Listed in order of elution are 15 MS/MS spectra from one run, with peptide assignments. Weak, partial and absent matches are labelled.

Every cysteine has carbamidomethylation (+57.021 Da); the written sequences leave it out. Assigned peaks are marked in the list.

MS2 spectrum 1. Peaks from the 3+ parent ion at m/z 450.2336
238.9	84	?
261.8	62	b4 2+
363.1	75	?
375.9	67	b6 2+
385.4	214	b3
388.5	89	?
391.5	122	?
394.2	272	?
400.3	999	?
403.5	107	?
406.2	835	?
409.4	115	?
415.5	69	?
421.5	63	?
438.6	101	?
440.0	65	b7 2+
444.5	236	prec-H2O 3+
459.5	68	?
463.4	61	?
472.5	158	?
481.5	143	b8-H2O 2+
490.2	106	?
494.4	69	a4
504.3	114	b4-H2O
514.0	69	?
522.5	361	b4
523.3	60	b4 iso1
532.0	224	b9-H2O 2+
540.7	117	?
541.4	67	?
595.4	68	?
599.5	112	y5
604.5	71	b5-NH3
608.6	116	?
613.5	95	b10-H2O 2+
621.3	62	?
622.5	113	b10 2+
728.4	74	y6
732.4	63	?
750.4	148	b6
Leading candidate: EVRHVEKTTYS, 99%
Elemental formula: C58H93N17O20
Protein match: Ankyrin-3 isoform X1 (ANK3, A0ABM5G0R0)

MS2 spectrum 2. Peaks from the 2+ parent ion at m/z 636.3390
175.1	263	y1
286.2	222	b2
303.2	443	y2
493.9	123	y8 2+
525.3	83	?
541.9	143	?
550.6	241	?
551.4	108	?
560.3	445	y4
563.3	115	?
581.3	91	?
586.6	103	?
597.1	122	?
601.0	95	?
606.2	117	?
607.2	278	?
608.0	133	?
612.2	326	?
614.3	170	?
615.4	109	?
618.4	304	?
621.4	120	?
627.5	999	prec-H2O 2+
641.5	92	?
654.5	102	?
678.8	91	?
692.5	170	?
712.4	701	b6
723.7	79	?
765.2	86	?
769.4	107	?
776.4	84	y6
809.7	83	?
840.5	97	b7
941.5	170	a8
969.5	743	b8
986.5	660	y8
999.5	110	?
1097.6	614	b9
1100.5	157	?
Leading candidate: (ac)-SRPLTDQEKR, 99%
Elemental formula: C52H90N18O19
Protein match: Alpha-1,4 glucan phosphorylase (PYGL, A0ABM5FC72)

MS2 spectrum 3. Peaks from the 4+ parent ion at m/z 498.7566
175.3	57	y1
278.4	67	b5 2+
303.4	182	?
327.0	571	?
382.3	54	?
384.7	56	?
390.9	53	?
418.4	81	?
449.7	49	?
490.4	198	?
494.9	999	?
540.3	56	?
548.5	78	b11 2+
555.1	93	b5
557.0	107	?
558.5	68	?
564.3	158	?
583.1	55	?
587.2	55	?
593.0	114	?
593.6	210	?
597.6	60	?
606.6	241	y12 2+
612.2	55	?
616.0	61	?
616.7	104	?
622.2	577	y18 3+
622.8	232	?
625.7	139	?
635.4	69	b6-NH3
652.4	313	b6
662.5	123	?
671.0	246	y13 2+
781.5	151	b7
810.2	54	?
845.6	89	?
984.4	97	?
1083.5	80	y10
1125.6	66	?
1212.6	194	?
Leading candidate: QDPVDPEAGSVPDAIRAVR, 75%; alternatively something else, 25%

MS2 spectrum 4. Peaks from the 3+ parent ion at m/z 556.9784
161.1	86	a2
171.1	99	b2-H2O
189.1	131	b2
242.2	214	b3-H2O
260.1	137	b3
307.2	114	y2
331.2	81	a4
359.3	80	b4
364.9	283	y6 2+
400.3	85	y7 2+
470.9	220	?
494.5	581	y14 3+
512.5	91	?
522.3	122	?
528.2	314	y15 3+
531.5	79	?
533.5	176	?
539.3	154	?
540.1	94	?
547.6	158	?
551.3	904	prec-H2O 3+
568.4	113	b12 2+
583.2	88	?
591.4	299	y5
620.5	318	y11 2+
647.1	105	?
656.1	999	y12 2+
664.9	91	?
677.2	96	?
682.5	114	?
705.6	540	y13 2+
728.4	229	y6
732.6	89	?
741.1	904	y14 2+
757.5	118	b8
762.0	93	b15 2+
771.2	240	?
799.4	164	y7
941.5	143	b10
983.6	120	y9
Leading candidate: STAVAKQALAHGVKCK, 99%
Elemental formula: C71H125N23O21S
Protein match: Aconitate hydratase, mitochondrial (ACO2, A0A6J0T4R1)

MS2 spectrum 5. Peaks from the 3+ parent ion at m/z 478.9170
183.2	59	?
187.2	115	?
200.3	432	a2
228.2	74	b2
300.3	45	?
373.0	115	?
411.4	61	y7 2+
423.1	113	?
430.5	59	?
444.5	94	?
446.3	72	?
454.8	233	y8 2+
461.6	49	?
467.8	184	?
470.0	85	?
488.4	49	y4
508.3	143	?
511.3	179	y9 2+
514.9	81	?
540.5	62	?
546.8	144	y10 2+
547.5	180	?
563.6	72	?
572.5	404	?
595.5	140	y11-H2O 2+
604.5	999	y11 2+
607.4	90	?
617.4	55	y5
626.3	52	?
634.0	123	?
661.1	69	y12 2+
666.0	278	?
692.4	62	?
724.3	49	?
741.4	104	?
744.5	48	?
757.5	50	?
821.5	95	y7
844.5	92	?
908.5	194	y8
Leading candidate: NIDALSGM(ox)EGRKK, 99%
Elemental formula: C58H103N19O21S
Protein match: Troponin I, cardiac muscle (TNNI3, A0ABM5EI20)

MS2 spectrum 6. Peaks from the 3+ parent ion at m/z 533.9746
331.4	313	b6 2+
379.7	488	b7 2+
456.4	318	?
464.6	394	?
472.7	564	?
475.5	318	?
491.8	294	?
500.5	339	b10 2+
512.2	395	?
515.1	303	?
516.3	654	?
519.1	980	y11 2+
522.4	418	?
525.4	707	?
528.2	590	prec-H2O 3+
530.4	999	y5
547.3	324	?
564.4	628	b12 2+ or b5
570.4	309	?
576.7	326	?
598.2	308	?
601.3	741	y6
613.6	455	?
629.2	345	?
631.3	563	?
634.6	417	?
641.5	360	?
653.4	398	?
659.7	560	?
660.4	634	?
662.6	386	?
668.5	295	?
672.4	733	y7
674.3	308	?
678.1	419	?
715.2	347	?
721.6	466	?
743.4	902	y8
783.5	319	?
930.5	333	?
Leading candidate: ALHQNPPVAAAGGLKR, 90%
Elemental formula: C70H118N24O19
Protein match: Adenylosuccinate synthetase isozyme 1 (ADSSL1, A0A6J0VCD9)

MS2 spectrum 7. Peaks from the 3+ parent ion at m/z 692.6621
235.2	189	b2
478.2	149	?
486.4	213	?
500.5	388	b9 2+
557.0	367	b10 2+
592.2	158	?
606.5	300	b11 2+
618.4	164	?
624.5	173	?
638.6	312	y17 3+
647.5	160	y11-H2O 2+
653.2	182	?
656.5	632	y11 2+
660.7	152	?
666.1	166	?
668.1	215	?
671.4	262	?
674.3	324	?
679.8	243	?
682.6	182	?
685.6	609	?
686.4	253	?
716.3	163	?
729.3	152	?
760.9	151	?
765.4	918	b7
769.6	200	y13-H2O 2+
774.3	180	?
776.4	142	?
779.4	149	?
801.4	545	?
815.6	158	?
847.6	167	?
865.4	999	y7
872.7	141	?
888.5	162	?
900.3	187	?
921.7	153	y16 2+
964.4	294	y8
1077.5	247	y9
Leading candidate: YAGTKEDPHLVPSTEEM(ox)R, 90%
Elemental formula: C88H138N24O32S
Protein match: Cytochrome c oxidase subunit 5B, mitochondrial (COX5B, A0ABM5G0W0)

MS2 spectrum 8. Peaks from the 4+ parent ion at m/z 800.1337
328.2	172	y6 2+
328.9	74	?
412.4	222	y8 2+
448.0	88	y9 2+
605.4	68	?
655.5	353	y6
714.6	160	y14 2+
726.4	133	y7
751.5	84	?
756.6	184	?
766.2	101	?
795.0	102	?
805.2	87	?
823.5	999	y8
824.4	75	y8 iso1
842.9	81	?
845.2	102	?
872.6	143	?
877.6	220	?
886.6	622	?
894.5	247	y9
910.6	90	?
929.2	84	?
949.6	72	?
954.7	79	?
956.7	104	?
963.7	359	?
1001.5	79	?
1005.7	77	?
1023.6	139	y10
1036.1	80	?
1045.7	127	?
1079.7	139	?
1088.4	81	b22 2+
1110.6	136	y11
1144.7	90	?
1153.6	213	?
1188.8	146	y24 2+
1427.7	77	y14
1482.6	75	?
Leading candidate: SPGQTYTSAPASHGPAPYPGYSEAPAPASKPR, 90%
Elemental formula: C142H209N39O46
Protein match: LIM domain-binding protein 3 isoform X1 (LDB3, A0A6J0ULN4)

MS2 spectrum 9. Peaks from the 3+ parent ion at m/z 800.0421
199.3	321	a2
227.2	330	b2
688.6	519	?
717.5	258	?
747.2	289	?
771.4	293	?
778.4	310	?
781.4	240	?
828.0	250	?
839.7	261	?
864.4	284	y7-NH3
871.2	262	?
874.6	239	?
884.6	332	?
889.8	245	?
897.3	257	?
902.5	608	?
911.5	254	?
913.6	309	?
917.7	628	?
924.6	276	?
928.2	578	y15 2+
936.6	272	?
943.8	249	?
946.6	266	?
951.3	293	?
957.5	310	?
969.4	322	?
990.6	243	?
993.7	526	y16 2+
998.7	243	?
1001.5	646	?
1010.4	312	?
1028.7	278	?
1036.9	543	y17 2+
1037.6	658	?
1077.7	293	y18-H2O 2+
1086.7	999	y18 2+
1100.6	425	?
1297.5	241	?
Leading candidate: LLVSMCQGNRDENQTVDYQK, 90%
Elemental formula: C98H160N30O36S2
Protein match: Annexin (ANXA7, A0A6J0TH16)

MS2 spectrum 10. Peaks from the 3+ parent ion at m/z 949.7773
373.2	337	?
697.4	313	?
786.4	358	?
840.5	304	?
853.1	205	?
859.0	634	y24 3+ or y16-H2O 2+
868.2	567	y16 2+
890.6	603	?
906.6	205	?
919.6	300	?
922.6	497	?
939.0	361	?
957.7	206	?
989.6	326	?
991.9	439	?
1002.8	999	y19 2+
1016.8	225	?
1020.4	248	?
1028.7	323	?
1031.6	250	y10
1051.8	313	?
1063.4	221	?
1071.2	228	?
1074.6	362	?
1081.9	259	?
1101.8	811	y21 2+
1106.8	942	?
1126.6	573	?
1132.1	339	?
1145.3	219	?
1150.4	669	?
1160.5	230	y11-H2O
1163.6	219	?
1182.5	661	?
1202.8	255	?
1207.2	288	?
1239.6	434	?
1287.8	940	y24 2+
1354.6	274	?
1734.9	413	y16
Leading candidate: LCPDCPTPGDPTETKFQEAAAETLAK, 60%; alternatively something else, 40%

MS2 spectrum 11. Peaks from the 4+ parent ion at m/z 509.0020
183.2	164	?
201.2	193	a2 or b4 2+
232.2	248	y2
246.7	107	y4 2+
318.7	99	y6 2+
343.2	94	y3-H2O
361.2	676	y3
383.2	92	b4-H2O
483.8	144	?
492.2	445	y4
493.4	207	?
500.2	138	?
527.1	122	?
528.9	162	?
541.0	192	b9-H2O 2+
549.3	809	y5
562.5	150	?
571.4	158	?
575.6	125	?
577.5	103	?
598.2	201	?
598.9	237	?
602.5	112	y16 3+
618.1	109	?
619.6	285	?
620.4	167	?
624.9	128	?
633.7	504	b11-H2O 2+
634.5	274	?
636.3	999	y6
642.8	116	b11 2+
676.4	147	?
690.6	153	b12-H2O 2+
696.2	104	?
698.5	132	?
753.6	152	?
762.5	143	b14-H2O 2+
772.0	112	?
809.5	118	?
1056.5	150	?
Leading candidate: EVGDWRKNIDALSGMEGR, 99%
Elemental formula: C85H137N27O29S
Protein match: Troponin I, cardiac muscle (TNNI3, A0ABM5EI20)

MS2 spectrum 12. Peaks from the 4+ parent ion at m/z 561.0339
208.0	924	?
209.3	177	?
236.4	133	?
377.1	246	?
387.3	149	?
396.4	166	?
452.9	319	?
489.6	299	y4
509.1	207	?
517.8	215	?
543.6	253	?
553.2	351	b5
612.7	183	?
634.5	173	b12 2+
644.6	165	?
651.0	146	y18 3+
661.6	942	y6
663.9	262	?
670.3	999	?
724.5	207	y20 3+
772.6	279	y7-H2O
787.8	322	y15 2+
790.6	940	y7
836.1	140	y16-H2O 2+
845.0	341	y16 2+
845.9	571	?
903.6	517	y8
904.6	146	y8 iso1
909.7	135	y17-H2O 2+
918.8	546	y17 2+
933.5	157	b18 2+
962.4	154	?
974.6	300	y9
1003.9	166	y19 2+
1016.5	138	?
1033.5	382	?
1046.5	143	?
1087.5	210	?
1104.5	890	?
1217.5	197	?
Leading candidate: AYGNFDADRDAAALETAIKTK, 99%
Elemental formula: C97H153N27O34
Protein match: Annexin (ANXA2, A0ABM5EYN8)

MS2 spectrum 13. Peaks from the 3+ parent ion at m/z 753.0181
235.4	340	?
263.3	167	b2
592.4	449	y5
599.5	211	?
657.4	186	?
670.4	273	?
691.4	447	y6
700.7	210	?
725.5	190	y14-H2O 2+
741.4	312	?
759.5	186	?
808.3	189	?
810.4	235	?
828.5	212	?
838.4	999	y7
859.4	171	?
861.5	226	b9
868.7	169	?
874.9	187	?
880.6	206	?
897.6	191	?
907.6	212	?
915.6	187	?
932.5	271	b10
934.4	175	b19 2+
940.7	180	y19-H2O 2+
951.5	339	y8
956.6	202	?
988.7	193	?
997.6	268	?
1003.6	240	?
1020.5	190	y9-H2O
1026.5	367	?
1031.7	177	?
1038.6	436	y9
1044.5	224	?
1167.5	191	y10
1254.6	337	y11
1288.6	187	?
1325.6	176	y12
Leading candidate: YVPSAQSGAAASESLFVSDHAY, 90%
Elemental formula: C100H145N25O35
Protein match: Fructose-bisphosphate aldolase (ALDOA, A0A6J0U140)

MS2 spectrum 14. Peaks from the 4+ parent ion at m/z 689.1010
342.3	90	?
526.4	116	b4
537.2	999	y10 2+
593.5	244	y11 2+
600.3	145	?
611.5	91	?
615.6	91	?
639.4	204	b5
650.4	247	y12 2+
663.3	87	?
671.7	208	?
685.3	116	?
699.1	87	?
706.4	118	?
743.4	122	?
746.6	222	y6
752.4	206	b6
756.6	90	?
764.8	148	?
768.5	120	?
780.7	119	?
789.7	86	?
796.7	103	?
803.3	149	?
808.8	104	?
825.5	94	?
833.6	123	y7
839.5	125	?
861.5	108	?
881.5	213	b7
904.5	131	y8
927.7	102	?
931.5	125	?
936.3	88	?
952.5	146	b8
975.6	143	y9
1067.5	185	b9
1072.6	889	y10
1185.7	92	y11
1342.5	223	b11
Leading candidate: LDCHILEADCDILIPAASEKQLTK, 99%
Elemental formula: C118H197N31O40S2
Protein match: Glutamate dehydrogenase 1, mitochondrial (GLUD1, A0A6J0ULL7)

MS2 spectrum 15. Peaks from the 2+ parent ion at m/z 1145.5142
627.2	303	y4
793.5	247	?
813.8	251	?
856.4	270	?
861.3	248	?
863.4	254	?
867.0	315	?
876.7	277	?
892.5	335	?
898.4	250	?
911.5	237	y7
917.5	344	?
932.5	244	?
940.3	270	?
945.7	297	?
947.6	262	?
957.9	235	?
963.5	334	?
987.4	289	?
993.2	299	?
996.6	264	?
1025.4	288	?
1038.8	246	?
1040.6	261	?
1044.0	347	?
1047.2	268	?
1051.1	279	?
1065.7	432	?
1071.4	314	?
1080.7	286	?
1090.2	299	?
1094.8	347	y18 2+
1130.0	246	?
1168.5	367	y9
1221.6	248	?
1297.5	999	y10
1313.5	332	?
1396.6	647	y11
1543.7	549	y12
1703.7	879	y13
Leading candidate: TSLADVCFVEEQNAVYCER, 99%
Elemental formula: C96H148N26O35S2
Protein match: LIM domain-binding protein 3 isoform X1 (LDB3, A0A6J0ULN4)

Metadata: Sample from Pogona vitticeps. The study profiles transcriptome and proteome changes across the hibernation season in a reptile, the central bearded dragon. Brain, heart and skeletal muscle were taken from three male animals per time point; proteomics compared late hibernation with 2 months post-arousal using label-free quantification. Enzymatic digestion was performed using trypsin. Tandem mass spectra were obtained on Orbitrap Fusion Lumos. Expect fragment mass errors of up to 0.5 m/z.